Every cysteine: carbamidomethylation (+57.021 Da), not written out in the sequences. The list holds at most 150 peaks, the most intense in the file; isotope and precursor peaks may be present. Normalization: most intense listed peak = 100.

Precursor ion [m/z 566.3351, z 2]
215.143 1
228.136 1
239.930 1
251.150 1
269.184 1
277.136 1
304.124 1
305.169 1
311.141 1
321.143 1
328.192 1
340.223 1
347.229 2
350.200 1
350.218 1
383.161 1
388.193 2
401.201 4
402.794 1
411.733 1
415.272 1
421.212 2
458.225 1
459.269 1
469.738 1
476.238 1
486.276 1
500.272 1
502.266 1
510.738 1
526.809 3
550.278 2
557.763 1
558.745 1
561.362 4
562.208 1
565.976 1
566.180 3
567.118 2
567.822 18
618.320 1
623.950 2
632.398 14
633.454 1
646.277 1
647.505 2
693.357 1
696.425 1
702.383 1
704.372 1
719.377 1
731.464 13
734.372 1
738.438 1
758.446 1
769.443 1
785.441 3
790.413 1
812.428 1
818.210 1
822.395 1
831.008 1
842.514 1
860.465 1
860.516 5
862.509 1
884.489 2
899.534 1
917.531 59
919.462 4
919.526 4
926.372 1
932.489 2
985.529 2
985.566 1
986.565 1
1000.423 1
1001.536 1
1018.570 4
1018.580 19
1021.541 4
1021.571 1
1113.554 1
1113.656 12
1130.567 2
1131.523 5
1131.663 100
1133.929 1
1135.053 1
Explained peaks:
y(3): 347.229
y(4): 561.362
y(5): 632.398
y(6): 731.464
y(7): 860.516
y(8): 917.531
y(8)++: 459.269
y(9): 1018.580
b(4): 401.201
b(5): 500.272
b(7): 785.441
b(9): 985.566
precursor: 1131.663
Possible peptides:
- LTGEVAK(hib)LSK (confidence 90%)
Theoretical neutral mass: 1130.6547 Da
Precursor mass error: +0.8 ppm
Matched intensity: 63%
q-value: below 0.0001
Protein: Protein diaphanous homolog 1 (Diaph1, O08808)
Residues: 535-544
Observed mass: 1130.656 Da
Order not shown by the fragments: L8-S9

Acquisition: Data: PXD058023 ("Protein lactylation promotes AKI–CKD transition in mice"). Sample species: Mus musculus. Sample conditions: material: kidney. Protease: trypsin. Tandem mass spectra were obtained on timsTOF Pro. The software merged each recognised isotope cluster into one peak at charge 1.